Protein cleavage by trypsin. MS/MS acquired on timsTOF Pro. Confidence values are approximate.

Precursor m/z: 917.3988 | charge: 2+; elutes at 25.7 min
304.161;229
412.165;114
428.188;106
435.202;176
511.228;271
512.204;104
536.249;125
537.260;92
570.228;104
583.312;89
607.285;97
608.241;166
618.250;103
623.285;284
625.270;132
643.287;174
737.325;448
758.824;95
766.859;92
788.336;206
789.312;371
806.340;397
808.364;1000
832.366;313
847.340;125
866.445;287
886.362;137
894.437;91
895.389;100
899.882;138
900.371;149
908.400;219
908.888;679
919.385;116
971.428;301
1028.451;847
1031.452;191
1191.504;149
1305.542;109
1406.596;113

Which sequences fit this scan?
1) GNAGQTNYGYANSTMER [very strong, 99%]

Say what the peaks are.
304.16 y2, 435.20 y3, 536.25 y4, 623.29 y5, 737.33 y6, 808.36 y7, 971.43 y8, 1028.45 y9, 1191.50 y10, 1305.54 y11, 1406.60 y12, 428.19 b5, 643.29 b7, 806.34 b8, 758.82 y13-H2O++, 511.23 b6-H2O, 512.20 b6-NH3, 625.27 b7-H2O, 788.34 b8-H2O, 789.31 b8-NH3, 908.40 p-H2O++, 908.89 p-NH3++

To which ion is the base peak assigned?
The peak at m/z 808.364 comes from y7, that is, the last 7 residues (ANSTMER), charge 1+.

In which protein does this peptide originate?
Fatty acid synthase (EDS130_LOCUS17686, A0A814KV93, Adineta ricciae), residues 1891 to 1907; number of other genes with the same peptide: 12.